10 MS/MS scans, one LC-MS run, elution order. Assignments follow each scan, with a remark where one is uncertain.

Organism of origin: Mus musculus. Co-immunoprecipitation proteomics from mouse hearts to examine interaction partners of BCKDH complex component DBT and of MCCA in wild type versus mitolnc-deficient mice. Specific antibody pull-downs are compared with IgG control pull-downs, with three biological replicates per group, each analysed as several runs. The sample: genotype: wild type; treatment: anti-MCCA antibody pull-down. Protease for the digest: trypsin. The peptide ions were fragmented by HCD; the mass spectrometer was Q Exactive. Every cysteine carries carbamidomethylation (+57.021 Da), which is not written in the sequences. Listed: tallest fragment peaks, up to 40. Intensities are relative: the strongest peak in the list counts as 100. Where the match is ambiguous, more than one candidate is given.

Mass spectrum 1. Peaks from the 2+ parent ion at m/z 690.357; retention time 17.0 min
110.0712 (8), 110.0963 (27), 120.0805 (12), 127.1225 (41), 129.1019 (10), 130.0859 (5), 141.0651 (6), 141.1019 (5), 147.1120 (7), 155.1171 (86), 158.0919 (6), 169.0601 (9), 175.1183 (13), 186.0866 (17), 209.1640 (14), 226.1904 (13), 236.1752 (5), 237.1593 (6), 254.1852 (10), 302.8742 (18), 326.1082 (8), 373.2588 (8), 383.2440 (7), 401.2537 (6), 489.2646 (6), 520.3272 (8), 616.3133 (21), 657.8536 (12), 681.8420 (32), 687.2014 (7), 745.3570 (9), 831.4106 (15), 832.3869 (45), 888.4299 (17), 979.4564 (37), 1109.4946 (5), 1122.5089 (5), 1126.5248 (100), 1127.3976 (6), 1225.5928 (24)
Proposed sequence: [+26.0157]-KVFFSEGAQANR (90%)
Matched intensity: 72%
Protein: Methylcrotonoyl-CoA carboxylase subunit alpha, mitochondrial (Mccc1, Q99MR8)
Fragment annotation:
110.0712 8 ?
110.0963 27 ?
120.0805 12 imm. F
127.1225 41 a1
129.1019 10 ?
130.0859 5 ?
141.0651 6 ?
141.1019 5 ?
147.1120 7 ?
155.1171 86 b1
158.0919 6 y1-17
169.0601 9 ?
175.1183 13 y1
186.0866 17 internal-AN
209.1640 14 ?
226.1904 13 a2
236.1752 5 b2-18
237.1593 6 b2-17
254.1852 10 b2
302.8742 18 ?
326.1082 8 ?
373.2588 8 a3
383.2440 7 b3-18
401.2537 6 b3
489.2646 6 ?
520.3272 8 ?
616.3133 21 y6
657.8536 12 ?
681.8420 32 p-17^2
687.2014 7 ?
745.3570 9 y7
831.4106 15 ?
832.3869 45 y8
888.4299 17 ?
979.4564 37 y9
1109.4946 5 y10-17
1122.5089 5 ?
1126.5248 100 y10
1127.3976 6 ?
1225.5928 24 y11

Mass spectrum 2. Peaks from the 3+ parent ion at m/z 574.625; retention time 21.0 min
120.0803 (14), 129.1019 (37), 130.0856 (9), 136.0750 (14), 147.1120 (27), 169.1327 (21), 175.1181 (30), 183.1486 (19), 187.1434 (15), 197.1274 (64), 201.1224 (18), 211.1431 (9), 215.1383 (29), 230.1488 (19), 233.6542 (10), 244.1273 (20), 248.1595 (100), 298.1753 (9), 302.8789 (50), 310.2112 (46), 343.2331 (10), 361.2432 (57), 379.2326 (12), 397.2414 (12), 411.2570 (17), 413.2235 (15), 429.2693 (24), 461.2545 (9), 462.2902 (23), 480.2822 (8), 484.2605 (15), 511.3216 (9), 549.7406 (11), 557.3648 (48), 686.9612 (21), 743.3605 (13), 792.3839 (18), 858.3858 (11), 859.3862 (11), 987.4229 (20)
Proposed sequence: [+26.0157]-LGLSPLQEDCVATHR (85%)
Matched intensity: 32%
Protein: Hexokinase-2 (Hk2, O08528)
Fragment annotation:
120.0803 14 ?
129.1019 37 ?
130.0856 9 ?
136.0750 14 ?
147.1120 27 ?
169.1327 21 a2
175.1181 30 y1
183.1486 19 ?
187.1434 15 ?
197.1274 64 b2
201.1224 18 ?
211.1431 9 ?
215.1383 29 ?
230.1488 19 ?
233.6542 10 ?
244.1273 20 ?
248.1595 100 ?
298.1753 9 internal-LSP
302.8789 50 ?
310.2112 46 b3
343.2331 10 ?
361.2432 57 ?
379.2326 12 b4-18
397.2414 12 b4
411.2570 17 internal-LSPL
413.2235 15 y3
429.2693 24 ?
461.2545 9 ?
462.2902 23 ?
480.2822 8 ?
484.2605 15 y4
511.3216 9 ?
549.7406 11 ?
557.3648 48 ?
686.9612 21 ?
743.3605 13 y6
792.3839 18 ?
858.3858 11 y7
859.3862 11 y7 iso1
987.4229 20 y8

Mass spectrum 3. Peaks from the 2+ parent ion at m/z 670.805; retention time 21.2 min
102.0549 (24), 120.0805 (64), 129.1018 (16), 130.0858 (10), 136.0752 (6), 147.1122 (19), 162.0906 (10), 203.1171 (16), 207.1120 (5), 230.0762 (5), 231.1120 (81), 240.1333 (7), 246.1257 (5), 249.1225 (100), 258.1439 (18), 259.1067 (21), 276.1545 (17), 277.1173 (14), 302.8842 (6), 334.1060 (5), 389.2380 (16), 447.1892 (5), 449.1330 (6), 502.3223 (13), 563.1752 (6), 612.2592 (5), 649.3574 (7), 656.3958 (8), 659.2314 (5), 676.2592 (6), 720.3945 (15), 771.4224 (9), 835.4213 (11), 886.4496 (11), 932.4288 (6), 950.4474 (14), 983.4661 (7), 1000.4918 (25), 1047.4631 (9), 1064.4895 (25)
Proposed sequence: [+42.0106]-SFNDDAM[+15.9949]LIEK (80%)
Fragment annotation:
102.0549 24 a1
120.0805 64 imm. F
129.1018 16 y1-18
130.0858 10 y1-17
136.0752 6 ?
147.1122 19 y1
162.0906 10 ?
203.1171 16 ?
207.1120 5 ?
230.0762 5 internal-ND
231.1120 81 ?
240.1333 7 ?
246.1257 5 ?
249.1225 100 a2
258.1439 18 y2-18
259.1067 21 b2-18
276.1545 17 y2
277.1173 14 b2
302.8842 6 ?
334.1060 5 internal-DAM[+15.9949]
389.2380 16 y3
447.1892 5 internal-DAM[+15.9949]L
449.1330 6 internal-DDAM[+15.9949]
502.3223 13 y4
563.1752 6 ?
612.2592 5 ?
649.3574 7 y5
656.3958 8 y6-64
659.2314 5 ?
676.2592 6 ?
720.3945 15 y6
771.4224 9 y7-64
835.4213 11 y7
886.4496 11 y8-64
932.4288 6 y8-18
950.4474 14 y8
983.4661 7 ?
1000.4918 25 y9-64
1047.4631 9 ?
1064.4895 25 y9

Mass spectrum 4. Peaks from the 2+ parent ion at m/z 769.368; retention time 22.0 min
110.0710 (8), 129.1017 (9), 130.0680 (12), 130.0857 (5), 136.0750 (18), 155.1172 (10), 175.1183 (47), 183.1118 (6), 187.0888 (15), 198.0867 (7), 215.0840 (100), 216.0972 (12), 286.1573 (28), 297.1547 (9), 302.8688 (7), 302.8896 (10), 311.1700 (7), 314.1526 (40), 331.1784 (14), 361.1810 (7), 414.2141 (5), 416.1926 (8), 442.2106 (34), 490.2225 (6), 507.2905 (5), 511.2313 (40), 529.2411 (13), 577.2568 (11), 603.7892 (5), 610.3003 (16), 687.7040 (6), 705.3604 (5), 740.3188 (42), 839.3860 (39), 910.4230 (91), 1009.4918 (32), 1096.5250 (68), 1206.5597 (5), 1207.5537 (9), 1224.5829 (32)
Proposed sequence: [+26.0157]-MGVQSVAVYSEADR (90%)
Matched intensity: 87%
Protein: Methylcrotonoyl-CoA carboxylase subunit alpha, mitochondrial (Mccc1, Q99MR8)
Fragment annotation:
110.0710 8 ?
129.1017 9 ?
130.0680 12 a1
130.0857 5 ?
136.0750 18 imm. Y
155.1172 10 ?
175.1183 47 y1
183.1118 6 ?
187.0888 15 a2
198.0867 7 internal-QS-18
215.0840 100 b2
216.0972 12 internal-QS
286.1573 28 a3
297.1547 9 ?
302.8688 7 ?
302.8896 10 ?
311.1700 7 ?
314.1526 40 b3
331.1784 14 ?
361.1810 7 y3
414.2141 5 a4
416.1926 8 ?
442.2106 34 b4
490.2225 6 y4
507.2905 5 ?
511.2313 40 b5-18
529.2411 13 b5
577.2568 11 y5
603.7892 5 y11-18^2
610.3003 16 b6-18
687.7040 6 ?
705.3604 5 ?
740.3188 42 y6
839.3860 39 y7
910.4230 91 y8
1009.4918 32 y9
1096.5250 68 y10
1206.5597 5 y11-18
1207.5537 9 y11-17
1224.5829 32 y11

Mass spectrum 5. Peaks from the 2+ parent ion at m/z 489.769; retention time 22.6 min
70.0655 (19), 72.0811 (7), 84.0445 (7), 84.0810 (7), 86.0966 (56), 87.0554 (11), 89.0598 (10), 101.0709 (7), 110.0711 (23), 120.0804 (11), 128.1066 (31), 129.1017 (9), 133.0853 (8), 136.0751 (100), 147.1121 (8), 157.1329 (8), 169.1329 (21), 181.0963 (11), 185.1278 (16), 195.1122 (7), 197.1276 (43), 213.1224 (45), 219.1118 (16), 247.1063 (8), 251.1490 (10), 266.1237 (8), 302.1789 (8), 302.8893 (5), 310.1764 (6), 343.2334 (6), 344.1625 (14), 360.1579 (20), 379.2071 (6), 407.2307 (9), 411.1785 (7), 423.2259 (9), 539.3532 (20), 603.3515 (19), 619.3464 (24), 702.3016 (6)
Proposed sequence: [+42.0106]-IGYPVM[+15.9949]IK (80%)
Fragment annotation:
70.0655 19 imm. P
72.0811 7 imm. V
84.0445 7 ?
84.0810 7 imm. K-17
86.0966 56 imm. L/I
87.0554 11 ?
89.0598 10 ?
101.0709 7 ?
110.0711 23 ?
120.0804 11 ?
128.1066 31 a1
129.1017 9 y1-18
133.0853 8 ?
136.0751 100 imm. Y
147.1121 8 y1
157.1329 8 ?
169.1329 21 internal-PV-28
181.0963 11 ?
185.1278 16 a2
195.1122 7 b2-18
197.1276 43 internal-PV
213.1224 45 b2
219.1118 16 ?
247.1063 8 ?
251.1490 10 ?
266.1237 8 ?
302.1789 8 y5^2
302.8893 5 ?
310.1764 6 ?
343.2334 6 y3-64
344.1625 14 internal-PVM[+15.9949]
360.1579 20 ?
379.2071 6 ?
407.2307 9 y3
411.1785 7 ?
423.2259 9 ?
539.3532 20 y5-64
603.3515 19 y5
619.3464 24 ?
702.3016 6 ?

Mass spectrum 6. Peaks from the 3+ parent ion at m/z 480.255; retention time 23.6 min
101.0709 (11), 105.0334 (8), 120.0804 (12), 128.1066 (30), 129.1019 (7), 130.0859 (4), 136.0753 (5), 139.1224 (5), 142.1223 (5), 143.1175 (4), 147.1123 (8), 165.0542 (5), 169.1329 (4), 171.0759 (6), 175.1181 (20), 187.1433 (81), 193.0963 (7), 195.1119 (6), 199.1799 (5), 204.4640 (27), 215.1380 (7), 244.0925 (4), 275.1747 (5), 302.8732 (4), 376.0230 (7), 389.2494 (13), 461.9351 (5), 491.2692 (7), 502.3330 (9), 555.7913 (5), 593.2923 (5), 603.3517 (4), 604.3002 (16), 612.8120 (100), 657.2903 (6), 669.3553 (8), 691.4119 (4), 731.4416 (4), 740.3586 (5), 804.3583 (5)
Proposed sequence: TINEVETQILTR and a sodium ion in place of a proton (+21.982 Da), position not fixed by the fragments (90%)
Protein: Alpha-actinin-2 (Actn2, Q9JI91)
Fragment annotation:
101.0709 11 imm. Q
105.0334 8 ?
120.0804 12 ?
128.1066 30 ?
129.1019 7 ?
130.0859 4 ?
136.0753 5 ?
139.1224 5 ?
142.1223 5 ?
143.1175 4 ?
147.1123 8 ?
165.0542 5 ?
169.1329 4 ?
171.0759 6 ?
175.1181 20 y1
187.1433 81 a2
193.0963 7 ?
195.1119 6 ?
199.1799 5 ?
204.4640 27 ?
215.1380 7 b2
244.0925 4 internal-NE
275.1747 5 ?
302.8732 4 ?
376.0230 7 ?
389.2494 13 y3
461.9351 5 ?
491.2692 7 y8^2
502.3330 9 y4
555.7913 5 y9^2
593.2923 5 ?
603.3517 4 ?
604.3002 16 y10-17^2
612.8120 100 y10^2
657.2903 6 ?
669.3553 8 y11^2
691.4119 4 ?
731.4416 4 y6
740.3586 5 ?
804.3583 5 ?

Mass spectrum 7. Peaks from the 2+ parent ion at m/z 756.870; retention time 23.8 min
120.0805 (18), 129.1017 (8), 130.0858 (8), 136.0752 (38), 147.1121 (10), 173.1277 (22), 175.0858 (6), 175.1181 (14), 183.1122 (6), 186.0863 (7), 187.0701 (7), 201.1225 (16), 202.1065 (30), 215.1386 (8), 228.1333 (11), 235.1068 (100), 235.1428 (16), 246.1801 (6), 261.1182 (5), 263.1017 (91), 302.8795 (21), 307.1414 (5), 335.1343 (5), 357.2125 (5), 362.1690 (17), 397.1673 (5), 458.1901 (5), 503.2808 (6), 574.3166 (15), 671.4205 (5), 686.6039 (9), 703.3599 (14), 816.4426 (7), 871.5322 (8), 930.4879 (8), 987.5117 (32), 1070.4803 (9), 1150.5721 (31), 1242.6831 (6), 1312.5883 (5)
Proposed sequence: DFVYGNLEAQEVK as its M+1 isotope (99%)
Matched intensity: 67%
Protein: F-box only protein 40 (Fbxo40, P62932)
Fragment annotation:
120.0805 18 imm. F
129.1017 8 y1-18
130.0858 8 y1-17
136.0752 38 imm. Y
147.1121 10 y1
173.1277 22 ?
175.0858 6 ?
175.1181 14 ?
183.1122 6 ?
186.0863 7 ?
187.0701 7 ?
201.1225 16 ?
202.1065 30 ?
215.1386 8 ?
228.1333 11 internal-NL
235.1068 100 a2
235.1428 16 ?
246.1801 6 y2
261.1182 5 ?
263.1017 91 b2
302.8795 21 ?
307.1414 5 ?
335.1343 5 internal-YGN
357.2125 5 y3-18
362.1690 17 b3
397.1673 5 ?
458.1901 5 internal-EAQE
503.2808 6 y4
574.3166 15 y5
671.4205 5 ?
686.6039 9 ?
703.3599 14 y6
816.4426 7 y7
871.5322 8 ?
930.4879 8 y8
987.5117 32 y9
1070.4803 9 ?
1150.5721 31 y10
1242.6831 6 ?
1312.5883 5 ?

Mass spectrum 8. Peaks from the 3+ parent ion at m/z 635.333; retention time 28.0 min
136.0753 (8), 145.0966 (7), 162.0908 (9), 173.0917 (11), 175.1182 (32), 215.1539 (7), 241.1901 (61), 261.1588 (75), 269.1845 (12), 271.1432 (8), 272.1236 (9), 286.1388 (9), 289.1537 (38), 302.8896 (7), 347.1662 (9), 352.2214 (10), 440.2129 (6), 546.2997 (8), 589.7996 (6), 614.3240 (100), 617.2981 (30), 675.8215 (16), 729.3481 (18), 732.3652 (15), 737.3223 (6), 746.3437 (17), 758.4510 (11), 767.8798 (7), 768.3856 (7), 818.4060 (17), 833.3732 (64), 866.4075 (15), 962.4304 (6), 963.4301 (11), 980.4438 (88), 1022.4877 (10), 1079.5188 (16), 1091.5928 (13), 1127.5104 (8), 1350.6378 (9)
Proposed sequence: [+42.0106]-LITAIGDVVNHDPAVGDR (80%)
Fragment annotation:
136.0753 8 ?
145.0966 7 internal-TA-28
162.0908 9 ?
173.0917 11 internal-TA
175.1182 32 y1
215.1539 7 ?
241.1901 61 a2
261.1588 75 ?
269.1845 12 b2
271.1432 8 ?
272.1236 9 internal-GDV
286.1388 9 internal-IGD
289.1537 38 ?
302.8896 7 ?
347.1662 9 y3
352.2214 10 b3-18
440.2129 6 internal-PAVGD
546.2997 8 ?
589.7996 6 y11^2
614.3240 100 y6
617.2981 30 ?
675.8215 16 y13^2
729.3481 18 y7
732.3652 15 y14^2
737.3223 6 ?
746.3437 17 ?
758.4510 11 ?
767.8798 7 y15^2
768.3856 7 y15^2 iso1
818.4060 17 y16^2
833.3732 64 ?
866.4075 15 y8
962.4304 6 y9-18
963.4301 11 y9-17
980.4438 88 y9
1022.4877 10 ?
1079.5188 16 y10
1091.5928 13 ?
1127.5104 8 ?
1350.6378 9 y13

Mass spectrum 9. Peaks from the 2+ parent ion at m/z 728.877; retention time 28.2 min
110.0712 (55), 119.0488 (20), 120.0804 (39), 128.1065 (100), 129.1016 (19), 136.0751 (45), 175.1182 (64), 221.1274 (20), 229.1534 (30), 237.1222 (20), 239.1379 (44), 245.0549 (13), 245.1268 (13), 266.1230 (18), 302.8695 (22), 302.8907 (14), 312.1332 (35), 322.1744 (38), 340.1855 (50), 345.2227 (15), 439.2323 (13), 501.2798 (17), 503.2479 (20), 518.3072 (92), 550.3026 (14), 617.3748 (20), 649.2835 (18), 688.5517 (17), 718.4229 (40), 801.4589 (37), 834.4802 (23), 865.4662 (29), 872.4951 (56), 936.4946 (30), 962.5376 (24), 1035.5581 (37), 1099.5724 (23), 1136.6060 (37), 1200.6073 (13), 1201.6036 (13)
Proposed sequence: [+42.0106]-LTTYAM[+15.9949]TVPFVR (90%)
Matched intensity: 66%
Protein: Trifunctional enzyme subunit alpha, mitochondrial (Hadha, Q8BMS1)
Fragment annotation:
110.0712 55 ?
119.0488 20 ?
120.0804 39 imm. F
128.1065 100 a1
129.1016 19 ?
136.0751 45 imm. Y
175.1182 64 y1
221.1274 20 ?
229.1534 30 a2
237.1222 20 ?
239.1379 44 b2-18
245.0549 13 ?
245.1268 13 internal-PF
266.1230 18 ?
302.8695 22 ?
302.8907 14 ?
312.1332 35 ?
322.1744 38 ?
340.1855 50 b3-18
345.2227 15 ?
439.2323 13 ?
501.2798 17 y4-17
503.2479 20 b4-18
518.3072 92 y4
550.3026 14 ?
617.3748 20 y5
649.2835 18 ?
688.5517 17 ?
718.4229 40 y6
801.4589 37 y7-64
834.4802 23 ?
865.4662 29 y7
872.4951 56 y8-64
936.4946 30 y8
962.5376 24 ?
1035.5581 37 y9-64
1099.5724 23 ?
1136.6060 37 y10-64
1200.6073 13 y10
1201.6036 13 y10 iso1

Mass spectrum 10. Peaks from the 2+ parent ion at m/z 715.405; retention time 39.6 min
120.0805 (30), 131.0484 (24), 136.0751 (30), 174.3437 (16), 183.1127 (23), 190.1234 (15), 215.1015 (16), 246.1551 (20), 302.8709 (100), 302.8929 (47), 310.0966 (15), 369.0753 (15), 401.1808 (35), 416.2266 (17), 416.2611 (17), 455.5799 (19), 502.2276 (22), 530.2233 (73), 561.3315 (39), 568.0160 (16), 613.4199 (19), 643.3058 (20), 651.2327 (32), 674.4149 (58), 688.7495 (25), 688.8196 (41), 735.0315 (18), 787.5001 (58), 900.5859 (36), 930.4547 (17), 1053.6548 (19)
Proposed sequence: no confident match